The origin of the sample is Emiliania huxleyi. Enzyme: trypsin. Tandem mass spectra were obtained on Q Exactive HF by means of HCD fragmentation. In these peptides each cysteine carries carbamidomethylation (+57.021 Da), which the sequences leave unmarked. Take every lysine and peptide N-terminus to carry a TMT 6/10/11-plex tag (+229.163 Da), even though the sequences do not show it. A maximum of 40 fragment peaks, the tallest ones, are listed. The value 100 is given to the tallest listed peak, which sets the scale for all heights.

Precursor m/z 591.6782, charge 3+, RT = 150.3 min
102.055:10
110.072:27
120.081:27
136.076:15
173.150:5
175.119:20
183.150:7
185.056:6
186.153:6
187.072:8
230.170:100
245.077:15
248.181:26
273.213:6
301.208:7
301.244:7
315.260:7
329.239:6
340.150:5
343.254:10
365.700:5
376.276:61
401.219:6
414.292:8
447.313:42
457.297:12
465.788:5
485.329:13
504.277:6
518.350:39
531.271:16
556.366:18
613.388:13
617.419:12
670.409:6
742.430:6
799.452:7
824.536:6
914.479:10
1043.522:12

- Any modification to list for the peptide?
  No, none to report.

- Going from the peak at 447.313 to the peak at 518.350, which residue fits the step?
  Here the gap is 71.037, a match for alanine (A) with its residue mass of 71.037.

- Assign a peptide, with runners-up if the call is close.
  INVGGEDELVAAK
Est. probability: 0.99
Competing matches: none found

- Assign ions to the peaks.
  102.06 → imm(E)
187.07 → internal GE
230.17 → intact tag
245.08 → internal ED
315.26 → a1
343.25 → b1
376.28 → y1
447.31 → y2
457.30 → b2
518.35 → y3
556.37 → b3
613.39 → b4
617.42 → y4
670.41 → b5
799.45 → b6
914.48 → b7
1043.52 → b8

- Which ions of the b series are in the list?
  b1, b2, b3, b4, b5, b6, b7 and b8.

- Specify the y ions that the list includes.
  y1, y2, y3 and y4.

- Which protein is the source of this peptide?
  RNA helicase (EHUX00137_LOCUS41799, A0A7S3TQX3), residues 298 to 310; it is shared, with other genes numbering 4.

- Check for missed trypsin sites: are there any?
  None.